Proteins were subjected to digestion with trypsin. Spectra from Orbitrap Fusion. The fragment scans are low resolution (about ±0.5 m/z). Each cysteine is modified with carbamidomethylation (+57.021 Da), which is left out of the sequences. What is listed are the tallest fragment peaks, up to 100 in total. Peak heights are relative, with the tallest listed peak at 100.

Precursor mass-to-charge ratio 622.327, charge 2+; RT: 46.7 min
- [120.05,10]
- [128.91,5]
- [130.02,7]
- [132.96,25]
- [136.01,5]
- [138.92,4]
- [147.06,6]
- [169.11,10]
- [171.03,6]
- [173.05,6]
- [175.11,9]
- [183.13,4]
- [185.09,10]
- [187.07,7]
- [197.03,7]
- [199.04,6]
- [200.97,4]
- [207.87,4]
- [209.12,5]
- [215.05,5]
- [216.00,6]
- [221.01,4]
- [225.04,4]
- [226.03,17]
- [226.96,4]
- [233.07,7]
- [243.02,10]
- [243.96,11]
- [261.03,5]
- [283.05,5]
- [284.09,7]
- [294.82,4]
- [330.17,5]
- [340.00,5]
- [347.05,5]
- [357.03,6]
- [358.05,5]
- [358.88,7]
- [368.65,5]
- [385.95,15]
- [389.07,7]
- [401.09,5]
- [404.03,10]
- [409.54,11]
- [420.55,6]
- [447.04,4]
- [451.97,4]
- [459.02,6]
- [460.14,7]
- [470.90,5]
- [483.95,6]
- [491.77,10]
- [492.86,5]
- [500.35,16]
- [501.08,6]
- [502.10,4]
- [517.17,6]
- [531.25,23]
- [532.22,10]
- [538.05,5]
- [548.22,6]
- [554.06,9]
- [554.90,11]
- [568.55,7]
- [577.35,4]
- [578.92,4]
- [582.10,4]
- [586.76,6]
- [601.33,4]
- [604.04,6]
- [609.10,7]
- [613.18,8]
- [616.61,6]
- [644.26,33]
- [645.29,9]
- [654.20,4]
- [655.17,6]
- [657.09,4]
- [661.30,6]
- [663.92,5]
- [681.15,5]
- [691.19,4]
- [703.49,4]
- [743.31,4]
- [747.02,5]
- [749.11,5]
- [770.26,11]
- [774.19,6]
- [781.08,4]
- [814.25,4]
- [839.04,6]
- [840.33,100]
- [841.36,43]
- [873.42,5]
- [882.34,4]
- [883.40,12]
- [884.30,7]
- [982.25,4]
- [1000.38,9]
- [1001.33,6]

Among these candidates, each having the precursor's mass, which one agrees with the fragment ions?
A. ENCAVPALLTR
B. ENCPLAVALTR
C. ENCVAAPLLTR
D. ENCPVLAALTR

Option: D; peptide: ENCPVLAALTR.

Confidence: 0.99
Peak assignments: y1 (175.11), a2 (216.00), b2-H2O (226.03), b2 (243.96), b3-H2O (385.95), y3 (389.07), b3 (404.03), y4 (460.14), b4-NH3 (483.95), y9-H2O 2+ (491.77), b4 (501.08), y5 (531.25), y5 iso1 (532.22), b5-H2O (582.10), y6 (644.26), y6 iso1 (645.29), y7 (743.31), y8 (840.33), y8 iso1 (841.36), y9 (1000.38), y9 iso1 (1001.33)